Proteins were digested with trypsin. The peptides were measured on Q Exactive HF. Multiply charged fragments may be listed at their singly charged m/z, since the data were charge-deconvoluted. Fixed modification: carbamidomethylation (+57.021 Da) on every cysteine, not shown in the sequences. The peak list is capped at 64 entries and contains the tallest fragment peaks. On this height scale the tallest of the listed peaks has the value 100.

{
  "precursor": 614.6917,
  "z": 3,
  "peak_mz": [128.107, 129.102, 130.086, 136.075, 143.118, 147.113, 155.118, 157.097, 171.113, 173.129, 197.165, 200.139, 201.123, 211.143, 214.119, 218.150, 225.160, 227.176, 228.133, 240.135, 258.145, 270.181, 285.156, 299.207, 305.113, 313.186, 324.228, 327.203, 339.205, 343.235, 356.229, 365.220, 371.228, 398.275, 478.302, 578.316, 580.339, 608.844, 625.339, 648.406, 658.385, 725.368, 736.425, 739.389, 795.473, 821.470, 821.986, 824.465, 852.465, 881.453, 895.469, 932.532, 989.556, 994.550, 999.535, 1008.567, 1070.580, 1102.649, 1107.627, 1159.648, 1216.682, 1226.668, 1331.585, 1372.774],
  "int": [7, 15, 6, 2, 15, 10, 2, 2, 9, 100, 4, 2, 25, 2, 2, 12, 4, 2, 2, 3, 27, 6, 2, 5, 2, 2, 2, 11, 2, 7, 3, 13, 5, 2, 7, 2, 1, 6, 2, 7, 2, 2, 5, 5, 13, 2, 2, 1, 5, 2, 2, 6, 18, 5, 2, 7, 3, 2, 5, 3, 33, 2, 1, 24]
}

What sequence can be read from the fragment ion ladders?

Precursor m/z 614.6917 at 3+ works out to 1841.053 Da neutral mass.

y ladder as read from the C-terminus, with water plus a proton (19.018) as the base:
y1 147.113: +128.095 = K
y2 218.150: +71.037 = A
y3 365.220: +147.070 = F
y4 478.302: +113.082 = L/I
y6 648.406: +170.104 = possibly A + V, or G + L/I
y7 795.473: +147.067 = F
y8 932.532: +137.059 = H
y9 989.556: +57.024 = G
y10 1102.649: +113.093 = L/I
y 1216.682: +114.033 = a mass that would fit N, or G + G
y 1372.774: +156.092 = possibly R, or G + V
From the end of the y ladder to the whole peptide (MH+): 469.29 = an unresolved gap

For the b series, read from the N-terminus and start from a proton (1.007):
b2 201.123: +200.116 = possibly L/I + S, or T + V
b3 258.145: +57.022 = G
b4 371.228: +113.083 = L/I

Between the cleavages of b 371.228 and y 1372.774, by the precursor mass: 99.07 = V

Putting the steps together: (200.116 Da)GLV(156.092 Da)(114.033 Da)LGHF(170.104 Da)LFAK. This is not a full sequence. Any L could be I.

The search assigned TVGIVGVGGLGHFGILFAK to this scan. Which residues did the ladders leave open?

TV accounts for the 200.116 gap (calc. 200.116).
GV accounts for the 156.092 gap (calc. 156.090).
GG accounts for the 114.033 gap (calc. 114.043).
GI accounts for the 170.104 gap (calc. 170.106).
Peptide mass: 1841.056 Da (calculated).

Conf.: very strong, 99%
Interpreted peaks:
129.102,y_1-H2O
130.086,y_1-NH3
143.118,internal-GI-CO
147.113,y_1
157.097,internal-VG
171.113,internal-GI
173.129,a_2
200.139,y_2-H2O
201.123,b_2
214.119,internal-GVG
218.150,y_2
227.176,internal-IL
228.133,internal-GGL
240.135,b_3-H2O
258.145,b_3
270.181,internal-VGI
285.156,internal-GGLG
313.186,internal-VGVG
327.203,internal-GIVG
343.235,a_4
365.220,y_3
371.228,b_4
478.302,y_4
580.339,y_11²⁺
608.844,y_12²⁺
648.406,y_6
658.385,y_13²⁺
736.425,y_15²⁺
795.473,y_7
821.470,y_17²⁺
932.532,y_8
989.556,y_9
1102.649,y_10
1159.648,y_11
1216.682,y_12
1372.774,y_14